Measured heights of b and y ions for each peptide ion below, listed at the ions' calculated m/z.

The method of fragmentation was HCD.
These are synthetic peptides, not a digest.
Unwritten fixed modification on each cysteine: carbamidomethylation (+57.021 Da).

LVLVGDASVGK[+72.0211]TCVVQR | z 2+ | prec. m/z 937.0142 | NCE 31
peak(213.1598, 100) = b2
peak(175.1190, 62) = y1
peak(326.2438, 54) = b3
peak(402.2459, 19) = y3
peak(303.1775, 15) = y2
peak(1448.7162, 15) = y13
peak(1547.7847, 14) = y14
peak(661.3450, 11) = y5
peak(1019.5302, 11) = y8
peak(1471.7825, 6) = b14
peak(668.3978, 5) = b7
peak(501.3144, 4) = y4
peak(1118.5986, 3) = y9
peak(1391.6947, 3) = y12
peak(559.8030, 3) = y9++
peak(774.3959, 3) = y14++
peak(482.3337, 2) = b5
peak(1205.6307, 2) = y10
peak(854.4982, 2) = b9
peak(556.3215, 1) = b11++
peak(597.3607, 1) = b6

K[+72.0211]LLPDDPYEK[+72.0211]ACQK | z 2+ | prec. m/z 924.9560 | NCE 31
peak(314.2074, 100) = b2
peak(427.2915, 87) = b3
peak(147.1128, 13) = y1
peak(572.2820, 4) = b9++
peak(506.2391, 1) = y4
peak(639.3712, 1) = b5
peak(1325.5677, 1) = y10
peak(998.4612, 1) = y7
peak(1574.7407, 1) = b12

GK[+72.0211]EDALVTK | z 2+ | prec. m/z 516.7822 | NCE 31
peak(775.4196, 100) = y7
peak(258.1448, 64) = b2
peak(248.1605, 47) = y2
peak(646.3770, 34) = y6
peak(147.1128, 25) = y1
peak(347.2289, 17) = y3
peak(531.3501, 15) = y5
peak(488.2715, 13) = y8++
peak(387.1874, 9) = b3
peak(460.3130, 6) = y4
peak(686.3356, 3) = b6
peak(573.2515, 3) = b5
peak(502.2144, 1) = b4
peak(785.4039, 1) = b7
peak(393.2056, 1) = b7++
peak(443.7295, 1) = b8++
peak(886.4517, 1) = b8
peak(975.5357, 1) = y8

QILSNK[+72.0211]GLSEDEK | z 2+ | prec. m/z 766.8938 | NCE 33
peak(777.3625, 100) = y7
peak(1291.6376, 95) = y11
peak(1178.5536, 92) = y10
peak(607.2570, 84) = y5
peak(977.4786, 60) = y8
peak(242.1499, 52) = b2
peak(147.1128, 47) = y1
peak(276.1554, 45) = y2
peak(1091.5215, 40) = y9
peak(391.1823, 32) = y3
peak(720.3410, 24) = y6
peak(355.2340, 16) = b3
peak(520.2249, 15) = y4
peak(646.3224, 8) = y11++

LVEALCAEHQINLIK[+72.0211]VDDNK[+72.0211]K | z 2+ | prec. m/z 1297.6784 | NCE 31
peak(691.3257, 100) = y5
peak(990.5102, 74) = y7
peak(576.2988, 59) = y4
peak(790.3941, 44) = y6
peak(461.2718, 34) = y3
peak(347.2289, 32) = y2
peak(1330.7213, 27) = y10
peak(413.2395, 27) = b4
peak(213.1598, 23) = b2
peak(1909.0026, 18) = y15
peak(1837.9655, 13) = y14
peak(526.3235, 10) = b5
peak(342.2024, 9) = b3
peak(1708.9229, 8) = y13
peak(147.1128, 8) = y1
peak(1571.8639, 7) = y12
peak(1241.1364, 6) = y20++
peak(919.4863, 4) = y14++
peak(1216.6783, 4) = y9
peak(854.9650, 3) = y13++
peak(1443.8053, 2) = y11

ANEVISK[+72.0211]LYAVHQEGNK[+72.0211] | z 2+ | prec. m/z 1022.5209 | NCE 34
peak(315.1299, 100) = b3
peak(1517.7594, 54) = y12
peak(186.0873, 50) = b2
peak(784.3584, 48) = y6
peak(1117.5272, 46) = y9
peak(954.4639, 43) = y8
peak(1230.6113, 42) = y10
peak(414.1983, 42) = b4
peak(1630.8435, 30) = y13
peak(1430.7274, 24) = y11
peak(883.4268, 23) = y7
peak(519.2409, 20) = y4
peak(110.0706, 17) = Imm-H
peak(647.2995, 14) = y5

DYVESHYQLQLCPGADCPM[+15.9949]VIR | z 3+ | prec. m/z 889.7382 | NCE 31
peak(175.1190, 100) = y1
peak(1263.5641, 34) = b10
peak(1135.5055, 28) = b9
peak(1022.4214, 27) = b8
peak(279.0975, 19) = b2
peak(631.3596, 16) = y5
peak(511.7143, 13) = b8++
peak(894.3629, 12) = b7
peak(378.1660, 9) = b3
peak(288.2030, 7) = y2
peak(594.2406, 7) = b5
peak(387.2714, 7) = y3
peak(316.1834, 6) = y5++
peak(688.8277, 6) = b11++
peak(1037.4869, 5) = y17++
peak(568.2563, 3) = b9++
peak(507.2086, 3) = b4
peak(1376.6481, 3) = b11
peak(845.8801, 2) = b14++
peak(1131.5286, 1) = y10
peak(1761.7900, 1) = b15

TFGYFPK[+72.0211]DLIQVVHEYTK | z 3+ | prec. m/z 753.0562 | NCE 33
peak(821.4460, 100) = y13++
peak(249.1234, 62) = b2
peak(306.1448, 44) = b3
peak(677.3253, 39) = y5
peak(1344.7158, 36) = y11
peak(894.9802, 34) = y14++
peak(776.3937, 33) = y6
peak(1003.5208, 29) = y8
peak(411.2238, 27) = y3
peak(540.2664, 26) = y4
peak(1116.6047, 26) = y9
peak(1641.8846, 24) = y13
peak(875.4622, 21) = y7
peak(1544.8319, 16) = y12
peak(248.1605, 16) = y2
peak(1229.6888, 15) = y10
peak(147.1128, 14) = y1
peak(469.2082, 9) = b4
peak(1005.5040, 9) = b16++
peak(339.1663, 5) = y5++
peak(616.2766, 5) = b5

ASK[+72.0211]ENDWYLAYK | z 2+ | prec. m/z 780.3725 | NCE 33
peak(1201.5524, 100) = y9
peak(381.2133, 85) = y3
peak(310.1761, 77) = y2
peak(1072.5098, 71) = y8
peak(147.1128, 62) = y1
peak(494.2973, 53) = y4
peak(657.3607, 41) = y5
peak(843.4399, 40) = y6
peak(958.4669, 30) = y7
peak(359.1925, 26) = b3
peak(701.3379, 15) = y10++
peak(1401.6685, 15) = y10
peak(159.0764, 14) = b2
peak(488.2351, 12) = b4
peak(717.3050, 8) = b6

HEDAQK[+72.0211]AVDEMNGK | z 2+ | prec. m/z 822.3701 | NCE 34
peak(267.1088, 100) = b2
peak(318.1772, 65) = y3
peak(852.3846, 64) = b7
peak(781.3475, 59) = b6
peak(204.1343, 56) = y2
peak(693.2872, 52) = y6
peak(581.2314, 47) = b5
peak(382.1357, 45) = b3
peak(1066.4800, 45) = b9
peak(1377.6315, 44) = y12
peak(951.4531, 42) = b8
peak(863.3928, 41) = y8
peak(1195.5226, 41) = b10
peak(578.2603, 41) = y5
peak(449.2177, 34) = y4
peak(453.1729, 33) = b4
peak(792.3557, 31) = y7
peak(1063.5088, 27) = y9
peak(147.1128, 24) = y1
peak(1506.6741, 20) = y13
peak(1262.6045, 19) = y11
peak(598.2650, 17) = b10++
peak(432.2000, 16) = y8++
peak(1326.5631, 13) = b11
peak(426.6960, 13) = b7++
peak(1440.6060, 13) = b12
peak(1191.5674, 8) = y10
peak(476.2302, 5) = b8++
peak(1497.6274, 4) = b13

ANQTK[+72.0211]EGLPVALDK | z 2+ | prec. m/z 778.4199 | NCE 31
peak(642.3821, 100) = y6
peak(812.4876, 50) = y8
peak(941.5302, 45) = y9
peak(262.1397, 41) = y2
peak(446.2609, 39) = y4
peak(186.0873, 26) = b2
peak(1141.6464, 26) = y10
peak(375.2238, 23) = y3
peak(314.1459, 23) = b3
peak(1242.6940, 23) = y11
peak(147.1128, 18) = y1
peak(415.1936, 15) = b4
peak(755.4662, 11) = y7
peak(615.3097, 7) = b5
peak(545.3293, 5) = y5
peak(571.3268, 5) = y10++
peak(621.8506, 3) = y11++
peak(914.4578, 2) = b8
peak(801.3737, 2) = b7
peak(744.3522, 2) = b6
peak(1370.7526, 2) = y12
peak(685.8799, 1) = y12++
peak(1110.5790, 1) = b10
peak(1181.6161, 1) = b11
peak(506.2589, 1) = b9++
peak(742.9014, 1) = y13++
peak(457.7325, 1) = b8++
peak(1011.5106, 1) = b9
peak(1294.7002, 1) = b12

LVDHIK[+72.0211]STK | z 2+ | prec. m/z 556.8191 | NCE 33
peak(900.4785, 100) = y7
peak(450.7429, 60) = y7++
peak(535.3086, 49) = y4
peak(648.3926, 41) = y5
peak(500.2771, 35) = y8++
peak(785.4516, 34) = y6
peak(335.1925, 29) = y3
peak(393.2294, 25) = y6++
peak(213.1598, 25) = b2
peak(578.3297, 22) = b5
peak(147.1128, 20) = y1
peak(465.2456, 20) = b4
peak(248.1605, 17) = y2
peak(999.5469, 13) = y8
peak(778.4457, 11) = b6